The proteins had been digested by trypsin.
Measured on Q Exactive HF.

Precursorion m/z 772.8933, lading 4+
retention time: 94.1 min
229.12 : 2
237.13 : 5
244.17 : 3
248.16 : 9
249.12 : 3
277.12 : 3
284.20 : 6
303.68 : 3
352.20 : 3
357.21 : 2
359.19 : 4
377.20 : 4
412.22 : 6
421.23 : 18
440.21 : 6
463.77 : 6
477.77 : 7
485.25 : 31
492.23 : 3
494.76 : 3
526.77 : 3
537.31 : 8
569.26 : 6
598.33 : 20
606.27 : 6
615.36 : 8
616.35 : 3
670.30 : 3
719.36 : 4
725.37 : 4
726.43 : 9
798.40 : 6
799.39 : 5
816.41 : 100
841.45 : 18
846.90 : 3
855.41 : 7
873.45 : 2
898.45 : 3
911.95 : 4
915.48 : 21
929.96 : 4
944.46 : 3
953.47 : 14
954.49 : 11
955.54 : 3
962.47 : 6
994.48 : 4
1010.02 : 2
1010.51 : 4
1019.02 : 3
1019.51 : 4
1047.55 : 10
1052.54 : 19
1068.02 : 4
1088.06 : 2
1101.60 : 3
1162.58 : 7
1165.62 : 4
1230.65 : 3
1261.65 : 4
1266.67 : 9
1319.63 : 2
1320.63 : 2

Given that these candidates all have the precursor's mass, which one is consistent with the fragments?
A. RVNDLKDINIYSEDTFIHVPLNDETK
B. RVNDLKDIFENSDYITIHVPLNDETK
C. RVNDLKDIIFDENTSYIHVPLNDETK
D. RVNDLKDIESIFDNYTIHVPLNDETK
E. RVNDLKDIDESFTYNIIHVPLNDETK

B, that is, RVNDLKDIFENSDYITIHVPLNDETK.

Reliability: confident, 99%
Ion assignments: internal DL at 229.12; internal HV at 237.13; y2 at 248.16; internal FE-CO at 249.12; internal FE at 277.12; internal TIH at 352.20; internal DLK at 357.21; y3-H2O at 359.19; y3 at 377.20; b7-H2O²⁺ at 412.22; b7²⁺ at 421.23; internal PLND at 440.21; b8²⁺ at 477.77; b4 at 485.25; y4 at 492.23; y9²⁺ at 526.77; internal PLNDE at 569.26; b5 at 598.33; y5 at 606.27; internal PLNDET at 670.30; y6 at 719.36; b18³⁺ at 725.37; b6 at 726.43; y7-H2O at 798.40; y7-NH3 at 799.39; y7 at 816.41; b7 at 841.45; b14-NH3²⁺ at 846.90; b14²⁺ at 855.41; y8-NH3 at 898.45; b15²⁺ at 911.95; y8 at 915.48; y16²⁺ at 929.96; b16-H2O²⁺ at 953.47; b16²⁺ at 962.47; y17²⁺ at 994.48; b17-H2O²⁺ at 1010.02; b17-H2O²⁺+i at 1010.51; b17²⁺ at 1019.02; y9 at 1052.54; y18²⁺ at 1068.02; b9 at 1101.60; y10 at 1165.62; b10 at 1230.65; y11 at 1266.67